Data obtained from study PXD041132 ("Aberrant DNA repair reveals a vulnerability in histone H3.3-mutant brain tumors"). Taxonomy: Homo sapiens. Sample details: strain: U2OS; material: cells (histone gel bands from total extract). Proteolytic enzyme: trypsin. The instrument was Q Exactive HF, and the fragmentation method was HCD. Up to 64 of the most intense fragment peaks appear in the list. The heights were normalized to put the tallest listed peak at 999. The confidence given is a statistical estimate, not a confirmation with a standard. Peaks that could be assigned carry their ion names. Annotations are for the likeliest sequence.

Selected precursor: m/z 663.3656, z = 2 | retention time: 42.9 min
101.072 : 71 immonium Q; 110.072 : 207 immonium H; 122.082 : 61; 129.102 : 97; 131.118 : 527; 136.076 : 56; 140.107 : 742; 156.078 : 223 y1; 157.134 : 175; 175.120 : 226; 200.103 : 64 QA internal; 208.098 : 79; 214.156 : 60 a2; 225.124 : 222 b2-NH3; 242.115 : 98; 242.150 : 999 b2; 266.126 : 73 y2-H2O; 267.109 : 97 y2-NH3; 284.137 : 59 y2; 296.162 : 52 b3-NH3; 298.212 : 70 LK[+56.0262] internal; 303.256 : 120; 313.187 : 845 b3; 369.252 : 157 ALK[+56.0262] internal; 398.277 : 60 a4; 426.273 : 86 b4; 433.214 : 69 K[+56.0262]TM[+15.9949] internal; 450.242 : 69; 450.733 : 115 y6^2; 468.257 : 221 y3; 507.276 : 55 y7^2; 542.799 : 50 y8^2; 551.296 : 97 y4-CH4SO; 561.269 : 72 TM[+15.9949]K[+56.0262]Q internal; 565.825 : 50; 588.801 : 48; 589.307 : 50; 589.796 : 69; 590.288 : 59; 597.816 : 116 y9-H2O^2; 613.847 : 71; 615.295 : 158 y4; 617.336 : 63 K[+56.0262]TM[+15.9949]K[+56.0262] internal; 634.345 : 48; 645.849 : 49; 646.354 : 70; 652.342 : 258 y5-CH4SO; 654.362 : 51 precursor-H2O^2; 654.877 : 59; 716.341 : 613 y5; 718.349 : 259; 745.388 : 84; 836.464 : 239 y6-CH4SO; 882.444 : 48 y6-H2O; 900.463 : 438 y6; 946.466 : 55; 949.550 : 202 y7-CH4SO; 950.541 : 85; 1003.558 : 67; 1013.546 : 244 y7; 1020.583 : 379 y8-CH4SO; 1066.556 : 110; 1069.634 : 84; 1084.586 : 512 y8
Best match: LQALK[+56.0262]TM[+15.9949]K[+56.0262]QH
P(correct): 90%
Modified residues: propionylation on K5, oxidation on M7 and propionylation on K8
Molecular formula: C58H100N16O17S
Theoretical neutral mass: 1324.7173 Da
Error: -0.5 ppm
Order taken from the database: L1-Q2